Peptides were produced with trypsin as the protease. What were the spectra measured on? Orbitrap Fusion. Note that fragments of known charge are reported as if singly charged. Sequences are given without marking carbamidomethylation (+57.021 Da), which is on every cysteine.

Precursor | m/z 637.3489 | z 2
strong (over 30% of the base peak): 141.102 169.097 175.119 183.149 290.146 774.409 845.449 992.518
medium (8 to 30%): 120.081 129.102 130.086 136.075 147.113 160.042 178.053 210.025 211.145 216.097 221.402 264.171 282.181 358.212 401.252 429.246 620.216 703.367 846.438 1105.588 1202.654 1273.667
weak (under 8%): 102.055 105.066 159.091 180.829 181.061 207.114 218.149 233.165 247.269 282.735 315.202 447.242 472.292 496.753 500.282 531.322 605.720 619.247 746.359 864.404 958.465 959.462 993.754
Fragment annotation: [(147.11, "y1 +K"), (531.32, "y4 +RVE"), (703.37, "y6 +GD"), (774.41, "y7 +A"), (845.45, "y8 +A"), (992.52, "y9 +F"), (496.75, "y9^2"), (1105.59, "y10 +I"), (1202.65, "y11 +P"), (169.10, "b2 +AP"), (282.18, "b3 +I"), (429.25, "b4 +F"), (500.28, "b5 +A"), (129.10, "y1-18"), (130.09, "y1-17"), (264.17, "b3-18"), (141.10, "a2"), (401.25, "a4"), (472.29, "a5"), (183.15, "PI-28 internal"), (211.15, "PI internal"), (358.21, "PIF internal"), (102.06, "immonium E"), (120.08, "immonium F")]
Matches:
  APIFAAGDRVEK - 99%
Mods: none; Chemical formula: C57H92N16O17; Error: +0.5 ppm; Share of listed intensity explained: 66%; Bonds covered: 8 of 11; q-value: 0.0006; Neutral mass: 1272.683 Da; Stretches of unproven order: G7-D8, R9-E11